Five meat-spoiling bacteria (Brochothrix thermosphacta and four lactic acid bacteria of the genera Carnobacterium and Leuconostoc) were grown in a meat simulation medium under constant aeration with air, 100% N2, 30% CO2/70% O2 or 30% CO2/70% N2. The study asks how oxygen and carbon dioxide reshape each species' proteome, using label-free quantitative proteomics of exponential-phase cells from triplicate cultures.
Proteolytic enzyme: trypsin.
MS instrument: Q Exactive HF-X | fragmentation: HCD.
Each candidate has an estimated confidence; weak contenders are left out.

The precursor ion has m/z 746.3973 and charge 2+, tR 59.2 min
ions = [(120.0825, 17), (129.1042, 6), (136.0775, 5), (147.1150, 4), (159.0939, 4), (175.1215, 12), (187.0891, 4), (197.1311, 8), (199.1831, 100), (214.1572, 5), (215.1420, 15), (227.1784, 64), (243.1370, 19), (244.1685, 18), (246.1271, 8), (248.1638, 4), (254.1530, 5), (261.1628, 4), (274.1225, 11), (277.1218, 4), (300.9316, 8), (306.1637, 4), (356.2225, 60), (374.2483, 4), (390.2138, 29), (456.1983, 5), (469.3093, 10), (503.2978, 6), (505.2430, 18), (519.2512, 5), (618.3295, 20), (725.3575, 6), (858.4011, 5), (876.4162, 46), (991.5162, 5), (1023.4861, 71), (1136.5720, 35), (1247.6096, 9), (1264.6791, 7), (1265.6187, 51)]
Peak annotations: 120.0825 is imm(F) | 175.1215 is y1 | 199.1831 is a2 | 215.1420 is internal-IE-CO | 227.1784 is b2 | 243.1370 is internal-IE | 261.1628 is internal-LF | 277.1218 is internal-FE | 356.2225 is b3 | 390.2138 is y3 | 469.3093 is b4 | 505.2430 is y4 | 519.2512 is internal-ELFE | 618.3295 is y5 | 858.4011 is y7-H2O | 876.4162 is y7 | 1023.4861 is y8 | 1136.5720 is y9 | 1247.6096 is y10-H2O | 1265.6187 is y10
Suggested sequence: IIELFEELDSQR
Confidence: high, 99%
Modifications: none
Elemental formula: C66H106N16O23
Theoretical neutral mass: 1490.7617 Da
Precursor error: +12.3 ppm
Share of listed intensity explained: 82%
Cleavages seen: 8 of 11
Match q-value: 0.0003